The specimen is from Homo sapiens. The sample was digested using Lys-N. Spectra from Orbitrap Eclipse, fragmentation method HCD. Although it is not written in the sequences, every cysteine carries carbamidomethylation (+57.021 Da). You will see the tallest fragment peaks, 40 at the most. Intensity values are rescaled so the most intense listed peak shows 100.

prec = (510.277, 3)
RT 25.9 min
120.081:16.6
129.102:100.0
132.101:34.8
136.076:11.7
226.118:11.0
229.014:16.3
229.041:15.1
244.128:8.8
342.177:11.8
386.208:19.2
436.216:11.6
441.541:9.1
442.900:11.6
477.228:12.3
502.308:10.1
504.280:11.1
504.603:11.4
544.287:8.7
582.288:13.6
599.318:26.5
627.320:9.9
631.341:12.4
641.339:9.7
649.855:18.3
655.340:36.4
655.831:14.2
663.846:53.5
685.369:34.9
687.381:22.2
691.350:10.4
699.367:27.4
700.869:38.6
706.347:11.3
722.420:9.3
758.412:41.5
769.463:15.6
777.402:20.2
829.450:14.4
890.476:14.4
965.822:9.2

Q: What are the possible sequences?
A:
#1 KNRAETAAQRAEAL, confident, 99%

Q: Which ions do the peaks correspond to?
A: {"y1": 132.101, "y6": 687.381, "y7": 758.412, "y8": 829.450, "y13(2+)": 700.869, "b5": 599.318, "b7(2+)": 386.208, "b12(2+)": 663.846, "b13(2+)": 699.367, "b2-NH3": 226.118, "b6-NH3(2+)": 342.177, "b12-NH3(2+)": 655.340, "parent-H2O(3+)": 504.280, "parent-NH3(3+)": 504.603, "int(TAA)": 244.128}

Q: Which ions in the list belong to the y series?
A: y1, y6, y7, y8 and y13.